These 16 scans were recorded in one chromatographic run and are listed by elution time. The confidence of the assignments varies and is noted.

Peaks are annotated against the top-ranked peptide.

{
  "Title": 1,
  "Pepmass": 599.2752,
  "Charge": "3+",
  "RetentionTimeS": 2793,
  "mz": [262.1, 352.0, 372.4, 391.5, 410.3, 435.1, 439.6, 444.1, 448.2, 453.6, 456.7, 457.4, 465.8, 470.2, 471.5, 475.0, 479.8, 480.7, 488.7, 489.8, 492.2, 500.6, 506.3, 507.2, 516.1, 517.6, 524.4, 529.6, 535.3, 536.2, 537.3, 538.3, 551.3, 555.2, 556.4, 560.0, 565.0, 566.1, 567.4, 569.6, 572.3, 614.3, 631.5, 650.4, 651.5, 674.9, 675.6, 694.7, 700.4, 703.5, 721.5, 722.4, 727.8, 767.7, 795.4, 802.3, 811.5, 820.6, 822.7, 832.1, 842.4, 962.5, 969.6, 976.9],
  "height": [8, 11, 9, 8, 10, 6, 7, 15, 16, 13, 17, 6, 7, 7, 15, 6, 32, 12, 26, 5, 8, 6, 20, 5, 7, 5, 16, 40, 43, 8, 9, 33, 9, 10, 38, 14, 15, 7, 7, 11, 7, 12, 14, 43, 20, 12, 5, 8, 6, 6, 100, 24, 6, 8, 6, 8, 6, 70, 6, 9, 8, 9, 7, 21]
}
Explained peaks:
262.1 y2 +SR
448.2 y4 +GE
535.3 y5 +S
650.4 y6 +D
721.5 y7 +A
820.6 y8 +V
614.3 b6
453.6 b9^2 +GM(ox)S
488.7 b10^2 +A
538.3 b11^2 +V
631.5 b13^2 +AD
674.9 b14^2 +S
811.5 b17^2 +GES
479.8 b10-18^2
529.6 b11-18^2
565.0 b12-18^2
536.2 y5+i
651.5 y6+i
722.4 y7+i
Best hit: IGEKGEGM(ox)SAVADSGESR [0.99]
Cleavages seen: 9 of 17
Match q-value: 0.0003

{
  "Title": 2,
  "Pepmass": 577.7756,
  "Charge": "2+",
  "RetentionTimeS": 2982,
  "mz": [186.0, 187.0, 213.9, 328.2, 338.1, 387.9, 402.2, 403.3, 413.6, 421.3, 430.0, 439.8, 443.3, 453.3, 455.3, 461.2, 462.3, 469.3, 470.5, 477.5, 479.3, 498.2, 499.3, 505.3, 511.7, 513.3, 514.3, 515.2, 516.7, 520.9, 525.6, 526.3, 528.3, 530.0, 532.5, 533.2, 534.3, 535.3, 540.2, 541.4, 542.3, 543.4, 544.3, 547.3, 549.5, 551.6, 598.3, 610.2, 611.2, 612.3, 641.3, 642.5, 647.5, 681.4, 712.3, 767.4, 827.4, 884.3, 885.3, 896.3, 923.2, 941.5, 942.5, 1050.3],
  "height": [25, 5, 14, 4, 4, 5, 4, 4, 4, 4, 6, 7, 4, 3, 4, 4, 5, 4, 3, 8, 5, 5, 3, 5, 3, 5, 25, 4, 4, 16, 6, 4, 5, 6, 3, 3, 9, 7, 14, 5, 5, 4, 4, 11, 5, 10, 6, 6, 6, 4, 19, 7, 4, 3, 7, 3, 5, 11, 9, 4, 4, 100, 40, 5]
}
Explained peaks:
338.1 y2 +YR
540.2 y4 +TT
641.3 y5 +T
712.3 y6 +A
827.4 y7 +D
884.3 y8 +G
941.5 y9 +G
520.9 y10^2 +V
213.9 b2 +NV
328.2 b4 +GG
514.3 b6 +DA
598.3 b7-17
186.0 a2
515.2 b6+i
642.5 y5+i
942.5 y9+i
Best hit: NVGGDATTTYR [0.99]
Cleavages seen: 8 of 10
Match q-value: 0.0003

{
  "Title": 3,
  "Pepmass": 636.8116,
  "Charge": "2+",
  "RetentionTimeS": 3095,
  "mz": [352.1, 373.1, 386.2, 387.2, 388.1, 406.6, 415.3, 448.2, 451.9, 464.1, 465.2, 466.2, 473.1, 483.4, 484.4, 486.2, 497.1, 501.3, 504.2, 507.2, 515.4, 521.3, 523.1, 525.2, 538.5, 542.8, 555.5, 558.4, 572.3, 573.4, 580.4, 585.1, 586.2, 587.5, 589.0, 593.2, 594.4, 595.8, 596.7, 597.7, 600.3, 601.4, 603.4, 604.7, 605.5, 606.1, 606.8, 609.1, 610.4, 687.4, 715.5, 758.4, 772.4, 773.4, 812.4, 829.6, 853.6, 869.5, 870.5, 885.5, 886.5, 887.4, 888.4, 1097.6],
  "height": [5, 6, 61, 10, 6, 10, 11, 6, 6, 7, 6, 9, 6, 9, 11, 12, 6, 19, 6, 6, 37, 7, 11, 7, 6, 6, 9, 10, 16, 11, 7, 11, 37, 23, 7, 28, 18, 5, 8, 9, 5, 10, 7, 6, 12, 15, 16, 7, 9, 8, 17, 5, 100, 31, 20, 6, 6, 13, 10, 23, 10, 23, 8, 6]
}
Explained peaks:
386.2 y4
515.4 y5 +E
586.2 y6 +A
715.5 y7 +E
772.4 y8 +G
885.5 y9 +L
542.8 y11^2 +AQ
501.3 b5
558.4 b6 +G
687.4 b7 +E
758.4 b8 +A
887.4 b9 +E
483.4 b5-18
869.5 b9-18
387.2 y4+i
773.4 y8+i
886.5 y9+i
888.4 b9+i
Best hit: STAQLGEAEPGGR [0.99]
Cleavages seen: 7 of 12
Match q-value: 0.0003

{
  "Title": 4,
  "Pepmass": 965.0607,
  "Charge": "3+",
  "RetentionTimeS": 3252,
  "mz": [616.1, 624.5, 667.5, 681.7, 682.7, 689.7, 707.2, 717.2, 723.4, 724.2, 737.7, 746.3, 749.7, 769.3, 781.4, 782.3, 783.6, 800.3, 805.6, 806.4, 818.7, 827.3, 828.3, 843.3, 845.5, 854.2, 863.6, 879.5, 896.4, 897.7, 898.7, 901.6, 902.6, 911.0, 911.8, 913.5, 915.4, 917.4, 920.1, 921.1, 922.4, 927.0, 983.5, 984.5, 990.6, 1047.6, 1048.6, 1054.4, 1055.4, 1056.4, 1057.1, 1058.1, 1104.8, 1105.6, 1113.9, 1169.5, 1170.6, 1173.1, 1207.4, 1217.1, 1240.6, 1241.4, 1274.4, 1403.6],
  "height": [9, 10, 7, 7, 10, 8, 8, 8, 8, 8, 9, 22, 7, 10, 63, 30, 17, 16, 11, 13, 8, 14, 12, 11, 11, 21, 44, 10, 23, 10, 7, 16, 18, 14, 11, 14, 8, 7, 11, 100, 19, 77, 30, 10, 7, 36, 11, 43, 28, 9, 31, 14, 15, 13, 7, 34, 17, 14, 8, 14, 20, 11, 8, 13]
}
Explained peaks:
667.5 y5
781.4 y7 +GG
896.4 y8 +D
983.5 y9 +S
1054.4 y10 +A
1169.5 y11 +D
1240.6 y12 +A
1403.6 y13 +Y
1047.6 y18^2
1104.8 y19^2 +N
1173.1 y20^2 +H
927.0 y25^3
800.3 b8
624.5 b11^2 +YQR
681.7 b12^2 +D
746.3 b13^2 +Q
827.3 b14^2 +Y
1057.1 b19^2
1113.9 b21^2 +GG
990.6 b18-18^2
724.2 y6 or b20^3
782.3 y7+i
984.5 y9+i
1055.4 y10+i
1170.6 y11+i
1241.4 y12+i
Best hit: DGSSDSHNYQRDQYADASDGGSNYQR [0.99]
Cleavages seen: 14 of 25
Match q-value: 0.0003

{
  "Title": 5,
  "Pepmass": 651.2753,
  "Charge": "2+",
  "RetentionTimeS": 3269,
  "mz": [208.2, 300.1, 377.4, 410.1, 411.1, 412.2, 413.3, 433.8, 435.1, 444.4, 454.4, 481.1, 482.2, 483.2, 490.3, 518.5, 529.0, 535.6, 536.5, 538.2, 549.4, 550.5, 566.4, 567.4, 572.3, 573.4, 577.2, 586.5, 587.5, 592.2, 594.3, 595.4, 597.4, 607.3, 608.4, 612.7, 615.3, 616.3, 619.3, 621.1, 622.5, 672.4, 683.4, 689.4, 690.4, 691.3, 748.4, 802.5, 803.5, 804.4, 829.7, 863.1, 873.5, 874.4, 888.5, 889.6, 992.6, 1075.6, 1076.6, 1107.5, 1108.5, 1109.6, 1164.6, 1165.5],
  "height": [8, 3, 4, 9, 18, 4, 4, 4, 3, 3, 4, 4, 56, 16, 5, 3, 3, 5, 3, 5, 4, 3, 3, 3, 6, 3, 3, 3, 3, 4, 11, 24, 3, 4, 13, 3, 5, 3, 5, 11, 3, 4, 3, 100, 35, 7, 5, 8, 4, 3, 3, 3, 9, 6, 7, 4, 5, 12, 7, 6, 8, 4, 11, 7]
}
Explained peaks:
490.3 y4
619.3 y5 +E
748.4 y6 +E
992.6 y8 +ED
1107.5 y9 +D
1164.6 y10 +G
683.4 b6
411.1 a4
1165.5 y10+i
Best hit: HGDEDEEAMLR [0.90]
Cleavages seen: 6 of 10
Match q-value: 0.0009

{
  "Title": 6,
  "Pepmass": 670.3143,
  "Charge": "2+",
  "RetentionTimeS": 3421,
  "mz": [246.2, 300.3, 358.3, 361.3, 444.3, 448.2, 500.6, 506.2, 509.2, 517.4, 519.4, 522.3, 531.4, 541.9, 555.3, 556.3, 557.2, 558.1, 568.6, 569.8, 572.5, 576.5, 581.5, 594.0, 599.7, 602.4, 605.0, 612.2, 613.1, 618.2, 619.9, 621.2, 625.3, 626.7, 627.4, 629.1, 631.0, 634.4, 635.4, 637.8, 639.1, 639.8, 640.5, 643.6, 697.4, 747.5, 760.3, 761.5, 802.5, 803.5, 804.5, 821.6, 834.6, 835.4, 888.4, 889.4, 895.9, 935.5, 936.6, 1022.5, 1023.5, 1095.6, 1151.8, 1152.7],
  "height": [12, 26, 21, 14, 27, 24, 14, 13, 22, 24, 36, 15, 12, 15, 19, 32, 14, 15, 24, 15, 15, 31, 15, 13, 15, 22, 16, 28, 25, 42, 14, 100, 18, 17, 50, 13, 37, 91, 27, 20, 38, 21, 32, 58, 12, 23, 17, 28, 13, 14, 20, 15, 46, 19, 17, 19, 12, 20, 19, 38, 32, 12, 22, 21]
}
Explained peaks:
246.2 y2 +KV
361.3 y3 +D
448.2 y4 +S
519.4 y5 +A
634.4 y6 +D
747.5 y7 +L
834.6 y8 +S
935.5 y9 +T
1022.5 y10 +S
576.5 y11^2 +E
506.2 b5
821.6 b8 +SLD
635.4 y6+i
835.4 y8+i
Best hit: STESTSLDASDKV [0.99]
Cleavages seen: 10 of 12
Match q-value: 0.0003

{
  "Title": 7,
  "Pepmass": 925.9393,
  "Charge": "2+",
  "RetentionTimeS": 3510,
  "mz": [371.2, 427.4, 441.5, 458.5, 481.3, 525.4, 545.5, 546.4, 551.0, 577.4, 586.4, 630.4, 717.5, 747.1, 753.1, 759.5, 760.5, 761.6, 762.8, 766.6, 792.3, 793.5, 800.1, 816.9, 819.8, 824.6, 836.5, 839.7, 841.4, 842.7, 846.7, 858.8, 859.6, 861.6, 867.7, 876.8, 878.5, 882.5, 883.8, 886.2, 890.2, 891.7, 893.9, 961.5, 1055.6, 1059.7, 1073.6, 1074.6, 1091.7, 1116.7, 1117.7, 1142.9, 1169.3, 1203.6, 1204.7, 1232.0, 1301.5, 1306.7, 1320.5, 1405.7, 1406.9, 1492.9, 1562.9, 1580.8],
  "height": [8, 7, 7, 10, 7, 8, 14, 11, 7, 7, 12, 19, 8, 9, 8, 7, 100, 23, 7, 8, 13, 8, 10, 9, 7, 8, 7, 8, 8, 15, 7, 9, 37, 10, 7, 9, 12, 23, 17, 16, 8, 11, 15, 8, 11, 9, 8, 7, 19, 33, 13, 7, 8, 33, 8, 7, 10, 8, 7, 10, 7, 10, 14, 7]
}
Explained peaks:
371.2 y3 +VPR
458.5 y4 +S
545.5 y5 +S
760.5 y7 +NT
859.6 y8 +V
1059.7 y10 +EA
1116.7 y11 +G
1203.6 y12 +S
1405.7 y14 +SD
1492.9 y15 +S
747.1 y15^2
792.3 b9
1091.7 b12 +EAV
1306.7 b14 +NT
441.5 y4-17
842.7 y8-17
630.4 b7-18
717.5 b8-18
1073.6 b12-18
1562.9 b17-17
761.6 y7+i
793.5 b9+i
1117.7 y11+i
1204.7 y12+i
1406.9 y14+i
Best hit: LSGTSSDSGEAVNTSSVPR [0.99]
Cleavages seen: 10 of 18
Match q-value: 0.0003

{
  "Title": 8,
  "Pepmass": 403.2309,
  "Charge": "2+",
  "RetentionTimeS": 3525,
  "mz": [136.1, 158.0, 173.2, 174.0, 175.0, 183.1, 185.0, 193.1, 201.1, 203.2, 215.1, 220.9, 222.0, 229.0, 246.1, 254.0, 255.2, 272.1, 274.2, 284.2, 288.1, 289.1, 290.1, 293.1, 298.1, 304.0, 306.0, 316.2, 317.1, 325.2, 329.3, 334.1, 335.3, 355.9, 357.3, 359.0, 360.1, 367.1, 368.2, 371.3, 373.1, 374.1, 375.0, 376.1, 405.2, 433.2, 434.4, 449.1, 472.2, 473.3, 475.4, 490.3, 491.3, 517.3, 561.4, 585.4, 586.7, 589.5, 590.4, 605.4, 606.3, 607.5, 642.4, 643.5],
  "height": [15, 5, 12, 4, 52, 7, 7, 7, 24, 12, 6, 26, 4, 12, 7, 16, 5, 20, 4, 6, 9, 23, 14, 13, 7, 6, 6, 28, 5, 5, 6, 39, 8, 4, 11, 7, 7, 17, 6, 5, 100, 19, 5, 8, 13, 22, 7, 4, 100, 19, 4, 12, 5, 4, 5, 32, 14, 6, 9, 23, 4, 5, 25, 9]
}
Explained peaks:
175.0 y1 +R
272.1 y2 +P
373.1 y3 +T
472.2 y4 +V
585.4 y5 +L
642.4 y6 +G
220.9 b2 +YG
334.1 b3 +L
433.2 b4 +V
158.0 y1-17
254.0 y2-18
316.2 b3-18
193.1 a2
306.0 a3
374.1 y3+i
434.4 b4+i
473.3 y4+i
643.5 y6+i
Best hit: YGLVTPR [0.50] or YGIVTPR [0.50]

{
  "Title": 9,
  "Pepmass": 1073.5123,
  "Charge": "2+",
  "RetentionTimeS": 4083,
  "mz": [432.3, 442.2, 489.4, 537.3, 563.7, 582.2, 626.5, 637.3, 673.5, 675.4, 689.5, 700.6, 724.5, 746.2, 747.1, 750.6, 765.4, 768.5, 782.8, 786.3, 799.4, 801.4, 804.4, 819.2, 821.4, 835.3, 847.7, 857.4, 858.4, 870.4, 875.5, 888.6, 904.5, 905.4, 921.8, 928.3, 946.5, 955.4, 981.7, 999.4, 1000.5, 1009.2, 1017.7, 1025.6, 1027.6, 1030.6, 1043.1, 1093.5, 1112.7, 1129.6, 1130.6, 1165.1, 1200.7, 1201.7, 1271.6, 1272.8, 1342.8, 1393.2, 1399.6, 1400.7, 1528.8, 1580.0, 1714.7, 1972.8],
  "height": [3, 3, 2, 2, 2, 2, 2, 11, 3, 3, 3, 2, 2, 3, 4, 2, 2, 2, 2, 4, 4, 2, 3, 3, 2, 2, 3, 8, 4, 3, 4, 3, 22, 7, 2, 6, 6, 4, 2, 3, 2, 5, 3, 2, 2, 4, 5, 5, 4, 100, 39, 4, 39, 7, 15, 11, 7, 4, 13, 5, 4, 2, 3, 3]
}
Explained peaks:
637.3 y5
750.6 y6 +L
847.7 y7 +P
904.5 y8 +G
1129.6 y10 +PQ
1200.7 y11 +A
1271.6 y12 +A
1342.8 y13 +A
1399.6 y14 +G
1528.8 y15 +E
1714.7 y17 +GE
1009.2 y21^2
432.3 b5
747.1 b8 +GEE
804.4 b9 +G
875.5 b10 +A
946.5 b11 +A
1112.7 y10-17
786.3 b9-18
857.4 b10-18
928.3 b11-18
999.4 b12-18
858.4 b10-18+i
905.4 y8+i
1130.6 y10+i
1201.7 y11+i
1272.8 y12+i
1400.7 y14+i
Best hit: (ac)-SSSGAGEEGAAAPQGPLPVEHR [0.99]
Cleavages seen: 12 of 21
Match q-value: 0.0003

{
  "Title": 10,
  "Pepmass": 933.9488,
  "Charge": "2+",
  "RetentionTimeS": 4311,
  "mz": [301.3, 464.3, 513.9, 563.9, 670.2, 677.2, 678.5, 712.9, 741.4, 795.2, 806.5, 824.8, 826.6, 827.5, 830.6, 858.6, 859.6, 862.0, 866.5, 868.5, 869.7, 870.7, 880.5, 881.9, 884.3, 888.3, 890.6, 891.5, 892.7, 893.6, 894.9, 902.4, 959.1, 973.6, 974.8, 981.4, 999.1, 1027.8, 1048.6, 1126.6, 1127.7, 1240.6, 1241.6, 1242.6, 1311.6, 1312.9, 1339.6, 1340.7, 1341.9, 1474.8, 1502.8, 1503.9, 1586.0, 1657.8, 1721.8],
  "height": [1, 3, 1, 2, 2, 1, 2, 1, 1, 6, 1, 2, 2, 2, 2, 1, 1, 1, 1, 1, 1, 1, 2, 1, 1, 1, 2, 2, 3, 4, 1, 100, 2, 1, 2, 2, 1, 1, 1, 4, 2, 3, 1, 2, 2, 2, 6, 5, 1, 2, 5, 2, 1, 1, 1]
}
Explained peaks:
678.5 y11^2
1126.6 b10
563.9 b10^2
1240.6 b11 +N
1339.6 b12 +V
1502.8 b13 +Y
981.4 y8-18
1311.6 a12
1127.7 b10+i
1241.6 b11+i
1340.7 b12+i
1503.9 b13+i
Best hit: (ac)-TAPAELSREENVYM(ox)AK [0.90]
Cleavages seen: 5 of 15
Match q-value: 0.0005

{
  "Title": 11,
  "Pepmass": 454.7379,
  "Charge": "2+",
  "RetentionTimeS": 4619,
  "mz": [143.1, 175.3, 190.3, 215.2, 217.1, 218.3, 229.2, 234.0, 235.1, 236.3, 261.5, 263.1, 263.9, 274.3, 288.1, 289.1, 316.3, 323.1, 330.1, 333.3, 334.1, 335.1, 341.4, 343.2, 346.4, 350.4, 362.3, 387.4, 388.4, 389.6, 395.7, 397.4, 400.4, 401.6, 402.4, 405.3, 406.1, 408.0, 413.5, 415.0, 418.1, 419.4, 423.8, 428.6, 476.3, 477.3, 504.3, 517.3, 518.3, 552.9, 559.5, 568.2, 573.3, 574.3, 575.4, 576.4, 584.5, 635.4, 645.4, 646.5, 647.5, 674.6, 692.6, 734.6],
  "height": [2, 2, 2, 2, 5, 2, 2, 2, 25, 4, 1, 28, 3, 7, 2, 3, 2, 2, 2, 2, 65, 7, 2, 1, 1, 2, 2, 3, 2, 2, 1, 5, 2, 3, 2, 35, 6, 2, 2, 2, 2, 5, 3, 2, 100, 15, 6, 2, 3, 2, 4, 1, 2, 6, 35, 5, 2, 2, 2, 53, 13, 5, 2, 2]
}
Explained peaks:
274.3 y2 +VR
405.3 y3 +M
476.3 y4 +A
575.4 y5 +V
646.5 y6 +A
397.4 y7^2 +F
263.1 b2 +DF
334.1 b3 +A
504.3 b5 +VA
635.4 b6 +M
316.3 b3-18
235.1 a2
406.1 y3+i
477.3 y4+i
576.4 y5+i
647.5 y6+i
Best hit: DFAVAMVR [0.99]
Cleavages seen: 6 of 7
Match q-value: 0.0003

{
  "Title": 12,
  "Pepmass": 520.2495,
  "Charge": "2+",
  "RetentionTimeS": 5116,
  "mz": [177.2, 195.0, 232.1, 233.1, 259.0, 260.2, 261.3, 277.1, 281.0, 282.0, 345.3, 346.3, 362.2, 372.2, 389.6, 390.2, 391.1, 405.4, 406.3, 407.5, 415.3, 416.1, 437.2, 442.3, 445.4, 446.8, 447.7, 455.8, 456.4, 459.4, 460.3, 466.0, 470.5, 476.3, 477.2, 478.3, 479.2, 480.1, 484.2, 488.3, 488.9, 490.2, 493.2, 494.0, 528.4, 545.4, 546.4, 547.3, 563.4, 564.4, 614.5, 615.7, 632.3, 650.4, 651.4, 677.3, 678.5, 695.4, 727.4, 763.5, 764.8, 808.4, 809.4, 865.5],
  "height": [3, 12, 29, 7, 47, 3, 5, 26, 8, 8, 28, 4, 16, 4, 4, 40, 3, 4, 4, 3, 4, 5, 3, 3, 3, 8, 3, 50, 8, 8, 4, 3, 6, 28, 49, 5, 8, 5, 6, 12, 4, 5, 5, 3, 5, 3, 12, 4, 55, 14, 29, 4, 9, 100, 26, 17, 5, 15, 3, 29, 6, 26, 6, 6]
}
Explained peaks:
232.1 y2 +GR
345.3 y3 +L
476.3 y4 +M
563.4 y5 +S
650.4 y6 +S
763.5 y7 +I
455.8 y8^2 +M(ox)
277.1 b2 +(ac)-SM(ox)
390.2 b3 +I
477.2 b4 +S
695.4 b6 +SM
808.4 b7 +L
865.5 b8 +G
632.3 y6-18
446.8 y8-18^2
259.0 b2-18
372.2 b3-18
677.3 b6-18
362.2 a3
546.4 y5-17 or b5-18
391.1 b3+i
478.3 b4+i
651.4 y6+i
678.5 b6-18+i
809.4 b7+i
Best hit: (ac)-SM(ox)ISSMLGR [0.99]
Cleavages seen: 8 of 8
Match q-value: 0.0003

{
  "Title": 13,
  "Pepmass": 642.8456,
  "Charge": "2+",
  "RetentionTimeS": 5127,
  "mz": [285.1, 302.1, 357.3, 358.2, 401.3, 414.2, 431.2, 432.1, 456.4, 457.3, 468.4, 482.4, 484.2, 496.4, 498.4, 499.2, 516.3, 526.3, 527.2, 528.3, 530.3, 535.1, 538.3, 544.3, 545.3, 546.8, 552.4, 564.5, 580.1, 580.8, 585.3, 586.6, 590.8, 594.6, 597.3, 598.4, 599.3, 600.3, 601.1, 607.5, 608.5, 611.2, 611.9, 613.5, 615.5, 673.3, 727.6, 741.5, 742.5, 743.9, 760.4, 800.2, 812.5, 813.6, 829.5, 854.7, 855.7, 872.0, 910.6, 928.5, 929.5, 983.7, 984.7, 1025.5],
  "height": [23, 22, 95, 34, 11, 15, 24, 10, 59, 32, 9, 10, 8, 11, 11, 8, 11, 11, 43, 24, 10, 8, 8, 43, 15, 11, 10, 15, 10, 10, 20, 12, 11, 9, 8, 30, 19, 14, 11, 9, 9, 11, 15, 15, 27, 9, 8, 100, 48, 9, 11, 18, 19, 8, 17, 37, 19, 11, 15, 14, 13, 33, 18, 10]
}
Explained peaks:
357.3 y3 +PLK
456.4 y4 +V
585.3 y5 +E
741.5 y7 +VG
854.7 y8 +L
983.7 y9 +E
302.1 b2 +WD
431.2 b3 +E
544.3 b4 +L
829.5 b7 +VGE
928.5 b8 +V
1025.5 b9 +P
526.3 b4-18
516.3 a4
545.3 b4+i
742.5 y7+i
855.7 y8+i
984.7 y9+i
Best hit: WDELVGEVPLK [0.98]
Cleavages seen: 7 of 10
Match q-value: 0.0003

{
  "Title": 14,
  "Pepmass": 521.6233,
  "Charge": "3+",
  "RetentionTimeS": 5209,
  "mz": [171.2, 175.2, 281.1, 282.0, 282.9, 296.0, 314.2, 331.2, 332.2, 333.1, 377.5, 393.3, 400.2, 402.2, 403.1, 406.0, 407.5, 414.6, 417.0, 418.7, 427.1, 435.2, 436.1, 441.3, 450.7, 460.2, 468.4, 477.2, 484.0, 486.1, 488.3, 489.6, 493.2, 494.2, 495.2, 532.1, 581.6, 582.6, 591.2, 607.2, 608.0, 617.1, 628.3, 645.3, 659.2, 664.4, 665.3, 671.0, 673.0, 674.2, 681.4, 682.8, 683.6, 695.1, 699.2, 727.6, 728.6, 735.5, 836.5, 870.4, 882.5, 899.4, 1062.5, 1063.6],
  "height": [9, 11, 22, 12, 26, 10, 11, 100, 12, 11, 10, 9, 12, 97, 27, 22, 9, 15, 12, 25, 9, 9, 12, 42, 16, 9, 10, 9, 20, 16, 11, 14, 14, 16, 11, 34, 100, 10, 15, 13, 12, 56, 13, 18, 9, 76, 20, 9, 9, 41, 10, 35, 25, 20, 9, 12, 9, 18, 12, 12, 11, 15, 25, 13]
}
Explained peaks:
175.2 y1 +R
331.2 y3 +GV
402.2 y4 +A
664.4 y6 +YV
735.5 y7 +A
836.5 y8 +T
418.7 y8^2
468.4 y9^2 +V
682.8 y14^2
628.3 b7
899.4 b10 +VTA
450.7 b10^2
1062.5 b11 +Y
532.1 b11^2
617.1 b13^2 +VA
645.3 b14^2 +G
695.1 b15^2 +V
441.3 b10-18^2
171.2 a2
314.2 b3 or y3-17
581.6 b12^2 or y12^2
403.1 y4+i
665.3 y6+i
1063.6 b11+i
Best hit: VVDSLGGVTAYVAGVR [0.99]
Cleavages seen: 10 of 15
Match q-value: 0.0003

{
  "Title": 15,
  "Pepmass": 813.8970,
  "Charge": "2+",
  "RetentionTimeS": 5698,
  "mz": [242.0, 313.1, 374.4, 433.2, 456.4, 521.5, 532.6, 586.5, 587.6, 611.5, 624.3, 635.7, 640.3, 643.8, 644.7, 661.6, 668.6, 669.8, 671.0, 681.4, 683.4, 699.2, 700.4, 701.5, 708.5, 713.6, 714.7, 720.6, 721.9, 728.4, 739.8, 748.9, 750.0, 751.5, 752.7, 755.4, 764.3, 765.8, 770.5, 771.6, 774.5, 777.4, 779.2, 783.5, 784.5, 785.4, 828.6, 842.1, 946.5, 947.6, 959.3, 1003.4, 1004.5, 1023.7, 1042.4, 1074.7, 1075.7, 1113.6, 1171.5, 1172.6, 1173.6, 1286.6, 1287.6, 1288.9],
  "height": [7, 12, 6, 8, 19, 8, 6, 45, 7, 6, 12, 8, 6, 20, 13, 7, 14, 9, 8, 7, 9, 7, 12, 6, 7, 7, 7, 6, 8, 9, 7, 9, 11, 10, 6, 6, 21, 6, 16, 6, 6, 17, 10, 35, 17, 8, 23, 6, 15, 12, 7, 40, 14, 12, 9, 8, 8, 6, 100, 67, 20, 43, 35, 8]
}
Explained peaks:
374.4 y4
521.5 y5 +F
668.6 y6 +F
783.5 y7 +D
946.5 y8 +Y
1003.4 y9 +G
1074.7 y10 +A
1171.5 y11 +P
586.5 y11^2
1286.6 y12 +D
643.8 y12^2
721.9 y14^2 +GV
242.0 b3 +ALG
456.4 b5 +VD
624.3 b7 +PA
681.4 b8 +G
313.1 a4
784.5 y7+i
947.6 y8+i
1004.5 y9+i
1172.6 y11+i
1287.6 y12+i
Best hit: ALGVDPAGYDFFAGAR [0.99]
Cleavages seen: 11 of 15
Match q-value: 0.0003

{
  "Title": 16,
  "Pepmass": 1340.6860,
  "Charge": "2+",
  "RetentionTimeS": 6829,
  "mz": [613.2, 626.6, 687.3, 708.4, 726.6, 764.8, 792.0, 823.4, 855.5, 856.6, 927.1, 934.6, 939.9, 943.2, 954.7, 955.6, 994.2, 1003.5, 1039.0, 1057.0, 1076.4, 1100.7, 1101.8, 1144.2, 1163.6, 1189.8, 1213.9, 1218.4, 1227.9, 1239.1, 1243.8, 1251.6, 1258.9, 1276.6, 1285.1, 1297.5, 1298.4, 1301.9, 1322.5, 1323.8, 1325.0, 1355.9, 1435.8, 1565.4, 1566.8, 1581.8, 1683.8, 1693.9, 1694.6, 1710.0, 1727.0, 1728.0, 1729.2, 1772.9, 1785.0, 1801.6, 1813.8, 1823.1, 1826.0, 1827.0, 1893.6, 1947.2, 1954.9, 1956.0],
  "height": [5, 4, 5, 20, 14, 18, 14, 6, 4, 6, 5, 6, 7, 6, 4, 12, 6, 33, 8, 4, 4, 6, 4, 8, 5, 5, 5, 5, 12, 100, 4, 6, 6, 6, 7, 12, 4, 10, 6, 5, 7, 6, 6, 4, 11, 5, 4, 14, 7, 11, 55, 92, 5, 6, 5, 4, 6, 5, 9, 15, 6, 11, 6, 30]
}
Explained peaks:
1100.7 y9
1213.9 y10 +L
764.8 y13^2 +DAE
1727.0 y15 +PT
1826.0 y16 +V
1954.9 y17 +E
613.2 b6
726.6 b7 +I
855.5 b8 +E
954.7 b9 +V
1693.9 b16
1710.0 y15-17
708.4 b7-18
1101.8 y9+i
Best hit: (ac)-AAQAQTIEVPTDAELLQAQADLWR [0.90]
Cleavages seen: 8 of 23
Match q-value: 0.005

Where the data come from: The study covers Triticum aestivum and [Pennisetum] glaucum subsp. monodii. Cleavage enzyme: trypsin. Peptides were fragmented with CID and the spectra were recorded on LTQ Orbitrap Elite. The fragment scans are low resolution (about ±0.5 m/z).